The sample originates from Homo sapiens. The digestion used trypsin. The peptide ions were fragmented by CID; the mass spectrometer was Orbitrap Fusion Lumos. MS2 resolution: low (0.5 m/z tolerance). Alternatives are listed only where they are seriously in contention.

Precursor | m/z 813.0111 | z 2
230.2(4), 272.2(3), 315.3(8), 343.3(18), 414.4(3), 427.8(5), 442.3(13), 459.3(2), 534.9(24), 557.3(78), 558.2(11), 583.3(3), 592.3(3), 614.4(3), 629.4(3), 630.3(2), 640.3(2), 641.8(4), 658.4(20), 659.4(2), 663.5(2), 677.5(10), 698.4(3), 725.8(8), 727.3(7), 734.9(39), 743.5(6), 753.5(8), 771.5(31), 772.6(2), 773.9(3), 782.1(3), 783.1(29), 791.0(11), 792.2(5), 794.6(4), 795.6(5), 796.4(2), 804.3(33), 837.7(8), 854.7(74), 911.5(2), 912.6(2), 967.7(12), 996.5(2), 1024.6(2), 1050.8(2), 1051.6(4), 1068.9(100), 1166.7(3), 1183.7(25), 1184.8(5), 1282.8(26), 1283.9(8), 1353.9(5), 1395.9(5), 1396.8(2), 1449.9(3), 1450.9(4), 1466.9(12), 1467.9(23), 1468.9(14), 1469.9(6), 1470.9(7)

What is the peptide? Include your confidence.
[TMT6plex]-LVDTLPQK[TMT6plex]PR (99%)

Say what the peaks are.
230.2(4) n/a, 272.2(3) y2, 315.3(8) a1, 343.3(18) b1, 414.4(3) a2, 427.8(5) y5²⁺, 442.3(13) b2, 459.3(2) n/a, 534.9(24) y7²⁺, 557.3(78) b3, 558.2(11) b3 iso1, 583.3(3) n/a, 592.3(3) y8²⁺, 614.4(3) n/a, 629.4(3) y3, 630.3(2) n/a, 640.3(2) b4-H2O, 641.8(4) n/a, 658.4(20) b4, 659.4(2) b4 iso1, 663.5(2) n/a, 677.5(10) b8²⁺, 698.4(3) n/a, 725.8(8) n/a, 727.3(7) n/a, 734.9(39) n/a, 743.5(6) a5, 753.5(8) b5-H2O, 771.5(31) b5, 772.6(2) b5 iso1, 773.9(3) n/a, 782.1(3) n/a, 783.1(29) n/a, 791.0(11) n/a, 792.2(5) n/a, 794.6(4) n/a, 795.6(5) n/a, 796.4(2) n/a, 804.3(33) prec-H2O²⁺, 837.7(8) n/a, 854.7(74) y5, 911.5(2) n/a, 912.6(2) n/a, 967.7(12) y6, 996.5(2) b7, 1024.6(2) n/a, 1050.8(2) y7-H2O, 1051.6(4) y7-NH3, 1068.9(100) y7, 1166.7(3) y8-NH3, 1183.7(25) y8, 1184.8(5) y8 iso1, 1282.8(26) y9, 1283.9(8) y9 iso1, 1353.9(5) b8, 1395.9(5) n/a, 1396.8(2) n/a, 1449.9(3) n/a, 1450.9(4) b9, 1466.9(12) n/a, 1467.9(23) n/a, 1468.9(14) n/a, 1469.9(6) n/a, 1470.9(7) n/a

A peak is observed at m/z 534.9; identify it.
That's y7²⁺ at m/z 534.9, in other words the last 7 residues (TLPQKPR), charge 2+.

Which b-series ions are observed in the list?
b1, b2, b3, b4, b5, b7, b8 and b9.

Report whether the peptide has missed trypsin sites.
None present.

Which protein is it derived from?
Uteroglobin (SCGB1A1, P11684), residues 65 to 74.